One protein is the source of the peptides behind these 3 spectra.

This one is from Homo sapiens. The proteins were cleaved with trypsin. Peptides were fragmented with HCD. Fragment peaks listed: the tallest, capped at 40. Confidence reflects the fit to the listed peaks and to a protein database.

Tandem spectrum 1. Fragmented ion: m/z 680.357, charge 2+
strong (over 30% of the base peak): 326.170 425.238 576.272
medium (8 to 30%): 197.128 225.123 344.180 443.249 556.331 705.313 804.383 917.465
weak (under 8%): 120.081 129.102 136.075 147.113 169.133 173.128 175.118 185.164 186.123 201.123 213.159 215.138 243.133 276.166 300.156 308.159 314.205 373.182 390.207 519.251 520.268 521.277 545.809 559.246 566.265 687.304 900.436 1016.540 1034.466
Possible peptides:
#1 [Acetyl]-SITVLVEGENTR (prob. 0.99)
Ion assignments: 326.170 [b3-H2O], 425.238 [b4-H2O], 576.272 [y5], 917.465 [y8], 804.383 [y7], 705.313 [y6], 443.249 [b4], 225.123 [b2-H2O], 344.180 [b3], 556.331 [b5], 390.207 [y3], 175.118 [y1], 276.166 [y2], 173.128 [internal-TV-CO], 519.251 [y4], 201.123 [internal-TV], 243.133 [b2], 185.164 [internal-VL-CO], 687.304 [y6-H2O], 1016.540 [y9], 215.138 [a2], 314.205 [internal-ITV], 900.436 [y8-NH3], 213.159 [internal-VL], 373.182 [y3-NH3], 559.246 [y5-NH3]

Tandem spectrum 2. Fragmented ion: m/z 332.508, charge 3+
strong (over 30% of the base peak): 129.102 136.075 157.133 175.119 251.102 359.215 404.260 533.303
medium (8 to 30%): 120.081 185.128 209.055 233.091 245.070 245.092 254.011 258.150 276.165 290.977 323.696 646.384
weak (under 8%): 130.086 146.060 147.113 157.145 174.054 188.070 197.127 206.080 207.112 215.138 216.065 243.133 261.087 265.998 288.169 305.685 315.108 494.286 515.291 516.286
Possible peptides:
#1 DYALEKEK (prob. 0.90)
Ion assignments: 533.303 [y4], 251.102 [a2], 404.260 [y3], 136.075 [imm. Y], 359.215 [y6++], 323.696 [y5++], 646.384 [y5], 258.150 [y2-H2O], 515.291 [y4-H2O], 261.087 [b2-H2O], 147.113 [y1], 130.086 [y1-NH3]

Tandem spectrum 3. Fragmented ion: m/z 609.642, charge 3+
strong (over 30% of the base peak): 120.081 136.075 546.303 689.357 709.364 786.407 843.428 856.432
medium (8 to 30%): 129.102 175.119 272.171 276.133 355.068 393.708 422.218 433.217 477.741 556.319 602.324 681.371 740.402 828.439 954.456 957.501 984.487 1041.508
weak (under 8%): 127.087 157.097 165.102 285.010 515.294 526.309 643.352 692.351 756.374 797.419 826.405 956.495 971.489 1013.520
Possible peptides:
#1 RFELYFQGPSSN[Deamidated]KPR (prob. 0.99)
Ion assignments: 709.364 [b5], 120.081 [imm. F], 843.428 [y8], 786.407 [y7], 546.303 [b4], 856.432 [b6], 136.075 [imm. Y], 689.357 [y6], 393.708 [y7++], 422.218 [y8++], 828.439 [a6], 681.371 [a5], 433.217 [b3], 602.324 [y5], 984.487 [b7], 272.171 [y2], 1041.508 [b8], 175.119 [y1], 276.133 [internal-FQ], 954.456 [y9-NH3], 957.501 [a7 13C], 956.495 [a7], 971.489 [y9], 1013.520 [a8], 515.294 [y4], 826.405 [y8-NH3]

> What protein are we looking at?
DNA replication licensing factor MCM7 (MCM7, P33993).

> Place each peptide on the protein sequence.
DYALEKEK (5-12), RFELYFQGPSSNKPR (133-147), SITVLVEGENTR (252-263).

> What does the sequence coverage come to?
Covered: 35 of 719 residues = 5%.